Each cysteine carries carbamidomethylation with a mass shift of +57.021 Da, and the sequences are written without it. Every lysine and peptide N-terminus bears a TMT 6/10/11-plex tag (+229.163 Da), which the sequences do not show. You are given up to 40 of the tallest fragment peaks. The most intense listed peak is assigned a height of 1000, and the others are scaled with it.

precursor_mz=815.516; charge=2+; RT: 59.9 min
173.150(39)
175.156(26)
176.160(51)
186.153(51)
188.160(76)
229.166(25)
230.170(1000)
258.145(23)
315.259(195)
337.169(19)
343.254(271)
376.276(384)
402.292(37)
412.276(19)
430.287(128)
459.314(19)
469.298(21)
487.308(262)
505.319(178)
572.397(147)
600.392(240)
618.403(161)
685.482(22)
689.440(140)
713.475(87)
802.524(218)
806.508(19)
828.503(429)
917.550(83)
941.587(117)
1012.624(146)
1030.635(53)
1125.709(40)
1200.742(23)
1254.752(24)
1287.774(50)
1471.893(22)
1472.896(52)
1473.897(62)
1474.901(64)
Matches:
#1 LSGLLDLALEK (confidence 0.99)
Modifications: only the fixed ones | Theoretical neutral mass: 1629.0119 Da | Bonds covered: 10 of 10 | Protein's organism: Mus musculus | Precursor neutral mass: 1629.017 Da
Peak assignments: whole tag at 230.17 | internal SGL at 258.15 | a1 at 315.26 | b1 at 343.25 | y1 at 376.28 | a2 at 402.29 | b2-H2O at 412.28 | b2 at 430.29 | a3 at 459.31 | b3-H2O at 469.30 | b3 at 487.31 | y2 at 505.32 | a4 at 572.40 | b4 at 600.39 | y3 at 618.40 | a5 at 685.48 | y4 at 689.44 | b5 at 713.48 | y5 at 802.52 | precursor-H2O^2 at 806.51 | b6 at 828.50 | y6 at 917.55 | b7 at 941.59 | b8 at 1012.62 | y7 at 1030.64 | b9 at 1125.71 | y9 at 1200.74 | b10 at 1254.75 | y10 at 1287.77

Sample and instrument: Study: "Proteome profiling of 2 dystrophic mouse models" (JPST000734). The sample originates from Mus musculus. Recorded for this sample: strain: C57BL/6 background; material: tibialis anterior muscle; health: mixed: healthy and Duchenne muscular dystrophy models; time: 80 weeks of age; multiplexed genotypes: wild type, mdx, mdx52 (3 mice each); fraction: IEF fraction 46. For digestion, trypsin was used. The measurements used Q Exactive as the mass spectrometer and HCD for fragmentation.